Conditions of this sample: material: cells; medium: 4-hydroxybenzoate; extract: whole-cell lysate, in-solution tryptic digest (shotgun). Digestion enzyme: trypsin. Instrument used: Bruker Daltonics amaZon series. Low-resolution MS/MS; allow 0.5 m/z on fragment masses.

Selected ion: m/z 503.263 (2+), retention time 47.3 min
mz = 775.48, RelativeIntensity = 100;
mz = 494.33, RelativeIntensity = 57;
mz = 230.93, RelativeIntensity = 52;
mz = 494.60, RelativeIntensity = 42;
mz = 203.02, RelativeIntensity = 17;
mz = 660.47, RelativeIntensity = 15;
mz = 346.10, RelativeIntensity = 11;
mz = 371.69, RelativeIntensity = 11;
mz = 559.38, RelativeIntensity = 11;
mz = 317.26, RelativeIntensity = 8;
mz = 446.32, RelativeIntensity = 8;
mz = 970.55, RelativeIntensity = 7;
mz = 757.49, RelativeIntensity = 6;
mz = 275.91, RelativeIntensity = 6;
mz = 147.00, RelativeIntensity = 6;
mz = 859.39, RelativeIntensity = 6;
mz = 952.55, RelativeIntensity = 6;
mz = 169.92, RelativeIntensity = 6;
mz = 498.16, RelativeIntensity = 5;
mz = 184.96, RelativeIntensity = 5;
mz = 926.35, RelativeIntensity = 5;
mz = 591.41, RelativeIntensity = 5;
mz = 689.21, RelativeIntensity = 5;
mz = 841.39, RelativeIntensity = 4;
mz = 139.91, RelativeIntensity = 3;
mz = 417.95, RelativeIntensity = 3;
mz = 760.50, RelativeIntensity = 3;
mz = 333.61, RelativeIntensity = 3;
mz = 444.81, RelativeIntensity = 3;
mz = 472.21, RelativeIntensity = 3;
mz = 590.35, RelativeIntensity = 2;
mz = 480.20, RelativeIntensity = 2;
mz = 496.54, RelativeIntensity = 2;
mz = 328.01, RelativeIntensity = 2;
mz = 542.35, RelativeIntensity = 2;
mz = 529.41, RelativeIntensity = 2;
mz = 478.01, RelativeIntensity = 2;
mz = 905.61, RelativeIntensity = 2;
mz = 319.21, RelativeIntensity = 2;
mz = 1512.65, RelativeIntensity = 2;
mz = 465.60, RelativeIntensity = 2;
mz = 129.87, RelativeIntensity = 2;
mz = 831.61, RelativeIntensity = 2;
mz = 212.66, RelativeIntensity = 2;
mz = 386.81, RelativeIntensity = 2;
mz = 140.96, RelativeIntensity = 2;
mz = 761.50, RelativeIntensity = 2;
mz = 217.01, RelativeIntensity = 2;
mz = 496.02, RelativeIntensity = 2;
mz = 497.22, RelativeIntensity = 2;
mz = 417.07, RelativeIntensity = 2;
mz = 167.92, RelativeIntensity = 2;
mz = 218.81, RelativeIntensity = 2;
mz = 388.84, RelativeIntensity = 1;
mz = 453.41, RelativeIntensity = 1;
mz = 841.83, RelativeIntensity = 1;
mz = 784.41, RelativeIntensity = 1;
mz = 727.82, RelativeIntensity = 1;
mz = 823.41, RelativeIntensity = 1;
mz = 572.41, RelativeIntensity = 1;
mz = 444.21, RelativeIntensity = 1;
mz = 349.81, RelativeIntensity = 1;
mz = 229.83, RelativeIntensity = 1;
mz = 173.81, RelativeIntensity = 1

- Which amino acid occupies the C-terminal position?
  It is lysine (K).

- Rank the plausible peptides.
  1. TEDTLEGIK, 99%

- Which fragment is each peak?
  147.00 [y_1+], 203.02 [a_2+], 230.93 [b_2+], 317.26 [y_3+], 328.01 [b_3-H2O+], 346.10 [b_3+], 446.32 [y_4+], 494.33 [parent-H2O++], 559.38 [y_5+], 660.47 [y_6+], 689.21 [b_6+], 757.49 [y_7-H2O+], 775.48 [y_7+], 841.39 [b_8-H2O+], 859.39 [b_8+]

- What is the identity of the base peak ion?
  At m/z 775.48: y_7+, corresponding to the last 7 residues (DTLEGIK), charge 1+.